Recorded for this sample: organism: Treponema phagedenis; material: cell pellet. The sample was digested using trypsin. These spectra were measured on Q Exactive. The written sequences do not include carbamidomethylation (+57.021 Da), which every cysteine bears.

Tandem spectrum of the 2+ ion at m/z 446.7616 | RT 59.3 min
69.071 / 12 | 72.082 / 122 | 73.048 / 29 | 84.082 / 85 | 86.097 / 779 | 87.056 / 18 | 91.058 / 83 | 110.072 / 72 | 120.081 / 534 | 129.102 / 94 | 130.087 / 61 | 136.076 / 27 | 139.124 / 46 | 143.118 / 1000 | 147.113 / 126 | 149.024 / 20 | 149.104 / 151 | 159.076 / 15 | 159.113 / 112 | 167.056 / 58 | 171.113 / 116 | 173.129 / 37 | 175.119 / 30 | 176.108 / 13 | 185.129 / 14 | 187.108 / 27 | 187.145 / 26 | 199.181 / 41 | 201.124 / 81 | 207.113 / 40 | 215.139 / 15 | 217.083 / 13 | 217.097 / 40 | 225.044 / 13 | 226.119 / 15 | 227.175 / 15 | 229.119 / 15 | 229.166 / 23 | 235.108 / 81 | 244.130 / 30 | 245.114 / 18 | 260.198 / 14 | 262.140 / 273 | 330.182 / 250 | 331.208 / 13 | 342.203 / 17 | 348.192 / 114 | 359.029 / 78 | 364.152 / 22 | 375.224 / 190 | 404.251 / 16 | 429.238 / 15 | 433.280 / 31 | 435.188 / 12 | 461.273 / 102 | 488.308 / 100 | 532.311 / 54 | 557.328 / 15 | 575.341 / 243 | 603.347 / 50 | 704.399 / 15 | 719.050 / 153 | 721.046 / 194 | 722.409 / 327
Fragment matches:
84.082  imm. K-NH3
86.097  imm. L/I
120.081  imm. F
129.102  y(1)-H2O
130.087  y(1)-NH3
143.118  a(2)
147.113  y(1)
171.113  b(2)
173.129  internal SL-CO
199.181  internal LI-CO
201.124  internal SL
207.113  internal FS-CO
217.097  internal FS-H2O
227.175  internal LI
229.119  internal ID
235.108  internal FS
244.130  y(2)-H2O
245.114  y(2)-NH3
262.140  y(2)
330.182  internal IFS-H2O
342.203  internal LID
348.192  internal IFS
375.224  y(3)
429.238  internal SLID
461.273  internal IFSL
488.308  y(4)
557.328  y(5)-H2O
575.341  y(5)
704.399  y(6)-H2O
722.409  y(6)
Likeliest peptide: GIFSLIDK, probability 99%
Modifications: none
Formula: C42H69N9O12
Calculated mass: 891.5066 Da
Precursor error: +2.3 ppm
Matched intensity: 75%
Bond coverage: 6 of 7
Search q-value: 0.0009
Protein match: HD domain-containing protein (FUT82_15730, A0A0B7H226)
Precursor neutral mass: 891.509 Da
Stretches of unproven order: G1-I2